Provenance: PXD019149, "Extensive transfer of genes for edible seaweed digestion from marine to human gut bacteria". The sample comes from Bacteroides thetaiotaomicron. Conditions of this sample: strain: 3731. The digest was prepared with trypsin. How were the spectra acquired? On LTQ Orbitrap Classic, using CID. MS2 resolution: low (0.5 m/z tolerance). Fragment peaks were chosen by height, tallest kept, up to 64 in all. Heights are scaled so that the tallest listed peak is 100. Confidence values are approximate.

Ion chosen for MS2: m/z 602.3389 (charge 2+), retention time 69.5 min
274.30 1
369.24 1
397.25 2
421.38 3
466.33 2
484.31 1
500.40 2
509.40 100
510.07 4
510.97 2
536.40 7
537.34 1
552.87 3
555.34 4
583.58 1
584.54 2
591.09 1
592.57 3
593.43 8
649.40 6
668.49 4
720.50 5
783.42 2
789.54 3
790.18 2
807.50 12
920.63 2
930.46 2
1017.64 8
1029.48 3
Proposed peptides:
#1 VSPISALDFVR [99%]
PTMs: none
Elemental formula: C55H90N14O16
Cleavages seen: 8 of 10
Protein: Cytidylate kinase (cmk, Q8A626)
Fragment assignments: 421.38 [y3] | 536.40 [y4] | 649.40 [y5] | 720.50 [y6] | 807.50 [y7] | 1017.64 [y9] | 509.40 [y9²⁺] | 552.87 [y10²⁺] | 397.25 [b4] | 484.31 [b5] | 555.34 [b6] | 668.49 [b7] | 1029.48 [b10] | 789.54 [y7-H2O] | 466.33 [b5-H2O] | 593.43 [parent-H2O²⁺]